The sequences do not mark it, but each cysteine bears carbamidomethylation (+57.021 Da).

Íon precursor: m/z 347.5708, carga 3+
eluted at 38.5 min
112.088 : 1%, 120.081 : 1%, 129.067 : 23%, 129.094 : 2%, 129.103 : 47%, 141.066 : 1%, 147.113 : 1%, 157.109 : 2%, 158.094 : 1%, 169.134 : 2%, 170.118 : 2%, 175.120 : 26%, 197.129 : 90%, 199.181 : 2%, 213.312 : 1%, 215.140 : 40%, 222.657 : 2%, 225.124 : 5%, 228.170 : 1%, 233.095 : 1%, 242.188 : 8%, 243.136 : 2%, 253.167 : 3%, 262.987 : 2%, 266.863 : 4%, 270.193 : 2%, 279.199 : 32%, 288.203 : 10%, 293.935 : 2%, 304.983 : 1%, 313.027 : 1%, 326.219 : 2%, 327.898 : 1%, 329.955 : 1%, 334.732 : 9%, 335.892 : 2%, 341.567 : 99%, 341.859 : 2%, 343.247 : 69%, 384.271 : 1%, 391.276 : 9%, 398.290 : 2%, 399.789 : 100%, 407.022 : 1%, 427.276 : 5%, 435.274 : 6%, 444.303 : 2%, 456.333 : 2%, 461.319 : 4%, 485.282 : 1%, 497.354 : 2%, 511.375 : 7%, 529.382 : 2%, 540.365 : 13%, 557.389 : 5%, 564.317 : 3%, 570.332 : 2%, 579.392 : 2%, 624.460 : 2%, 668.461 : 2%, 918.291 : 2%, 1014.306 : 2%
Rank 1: [Acetyl]-SLLKRLLR - 0.75; [Acetyl]-SLLKLRLR - 0.25
The peaks leave doubt about the order of one residue pair.
Ions assigned, taking the likeliest candidate: y(1) (175.120), y(2) (288.203), y(4) (557.389), y(4)²⁺ (279.199), y(5)²⁺ (343.247), y(6)²⁺ (399.789), y(6)³⁺ (266.863), y(7)²⁺ (456.333), b(2) (243.136), y(1)-H2O (157.109), y(1)-NH3 (158.094), y(2)-H2O (270.193), y(4)-NH3 (540.365), y(5)-NH3 (668.461), y(5)-NH3²⁺ (334.732), y(6)-NH3²⁺ (391.276), b(2)-H2O (225.124), a(2) (215.140), precursor-H2O³⁺ (341.567), int. LK (242.188), int. LKR (398.290), int. LLKR (511.375), imm. R-NH3 (112.088)

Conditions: Source species: Homo sapiens. These are HCD spectra.